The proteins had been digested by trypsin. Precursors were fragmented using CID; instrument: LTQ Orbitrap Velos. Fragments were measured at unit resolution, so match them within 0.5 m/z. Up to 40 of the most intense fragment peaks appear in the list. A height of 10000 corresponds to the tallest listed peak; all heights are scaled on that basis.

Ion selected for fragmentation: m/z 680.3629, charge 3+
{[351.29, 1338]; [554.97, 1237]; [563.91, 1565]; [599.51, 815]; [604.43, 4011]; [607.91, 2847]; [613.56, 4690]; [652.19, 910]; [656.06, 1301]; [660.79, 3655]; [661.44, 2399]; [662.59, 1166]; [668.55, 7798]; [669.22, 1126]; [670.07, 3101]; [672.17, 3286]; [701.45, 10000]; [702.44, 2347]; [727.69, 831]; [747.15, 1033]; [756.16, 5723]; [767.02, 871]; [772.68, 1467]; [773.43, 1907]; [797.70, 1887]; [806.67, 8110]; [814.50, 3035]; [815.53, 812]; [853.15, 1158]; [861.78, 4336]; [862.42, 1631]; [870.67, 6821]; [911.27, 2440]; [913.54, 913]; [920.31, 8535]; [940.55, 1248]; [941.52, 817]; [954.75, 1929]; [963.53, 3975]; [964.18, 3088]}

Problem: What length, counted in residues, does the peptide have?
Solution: 21 residues in total.

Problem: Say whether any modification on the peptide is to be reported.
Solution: None to report.

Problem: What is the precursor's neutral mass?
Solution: A neutral mass of 2038.067 Da follows from (m/z − 1.00728) × 3.

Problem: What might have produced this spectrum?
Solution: ISVQTGTSHGGTVLPDGTIAK, almost certain

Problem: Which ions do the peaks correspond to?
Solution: {"y7++": 351.29, "b12-H2O++": 554.97, "b12++": 563.91, "y6": 604.43, "b13++": 613.56, "b14++": 670.07, "y7": 701.45, "y7 iso1": 702.44, "y15++": 727.69, "y16-H2O++": 747.15, "y16++": 756.16, "b16-H2O++": 767.02, "y17++": 806.67, "y8": 814.50, "y8 iso1": 815.53, "y18++": 870.67, "y9": 913.54, "y19++": 920.31, "y20-H2O++": 954.75, "y20++": 963.53}

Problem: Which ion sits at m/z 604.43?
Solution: Ion: y6. m/z: 604.43. Corresponds to the last 6 residues (DGTIAK), charge 1+.

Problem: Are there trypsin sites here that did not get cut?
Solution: Missed sites: 0.

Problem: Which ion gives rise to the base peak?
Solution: m/z 701.45 is assigned as y7, that is, the last 7 residues (PDGTIAK), charge 1+.